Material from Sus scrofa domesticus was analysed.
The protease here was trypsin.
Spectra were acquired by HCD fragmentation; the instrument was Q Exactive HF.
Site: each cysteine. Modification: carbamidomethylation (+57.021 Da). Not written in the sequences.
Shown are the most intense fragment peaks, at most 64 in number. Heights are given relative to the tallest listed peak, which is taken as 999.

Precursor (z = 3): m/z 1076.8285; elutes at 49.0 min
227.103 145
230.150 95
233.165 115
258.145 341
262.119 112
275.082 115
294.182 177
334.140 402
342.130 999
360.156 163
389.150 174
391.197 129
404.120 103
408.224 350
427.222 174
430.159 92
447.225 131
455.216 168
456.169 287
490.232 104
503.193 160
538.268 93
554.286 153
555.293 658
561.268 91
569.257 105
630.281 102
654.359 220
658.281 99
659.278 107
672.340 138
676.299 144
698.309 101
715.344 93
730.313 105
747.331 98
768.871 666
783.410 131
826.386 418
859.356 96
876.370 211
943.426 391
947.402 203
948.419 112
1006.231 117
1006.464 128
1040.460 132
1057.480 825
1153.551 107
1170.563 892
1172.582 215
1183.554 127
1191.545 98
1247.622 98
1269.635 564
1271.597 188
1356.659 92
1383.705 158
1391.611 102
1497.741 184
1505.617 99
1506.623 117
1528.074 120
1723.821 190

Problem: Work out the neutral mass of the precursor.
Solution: 3227.464 Da; that is (m/z − 1.00728) times 3.

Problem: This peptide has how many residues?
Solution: 28 residues in total.

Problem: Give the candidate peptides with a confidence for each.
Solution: {"ADFINDAEASDLENPEDIVINCEVFNFK": "secure"}

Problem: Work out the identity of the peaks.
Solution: 294.182: y(2), 408.224: y(3), 555.293: y(4), 654.359: y(5), 783.410: y(6), 943.426: y(7), 1057.480: y(8), 1170.563: y(9), 1269.635: y(10), 1497.741: y(12), 1723.821: y(14), 334.140: b(3), 447.225: b(4), 561.268: b(5), 676.299: b(6), 747.331: b(7), 876.370: b(8), 947.402: b(9), 1391.611: b(13), 1505.617: b(14), 391.197: y(3)-NH3, 538.268: y(4)-NH3, 1040.460: y(8)-NH3, 1153.551: y(9)-NH3, 658.281: b(6)-H2O, 659.278: b(6)-NH3, 730.313: b(7)-NH3, 859.356: b(8)-NH3, 227.103: int PE, 262.119: int FN, 275.082: int NC, 342.130: int PED, 389.150: int CEV, 430.159: int NDAE, 455.216: int PEDI, 490.232: int DFIN, 503.193: int NCEV, 554.286: int PEDIV, 1506.623: b(14) isotope

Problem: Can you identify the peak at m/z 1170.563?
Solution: The m/z 1170.563 peak is y(9), meaning the last 9 residues (INCEVFNFK), charge 1+.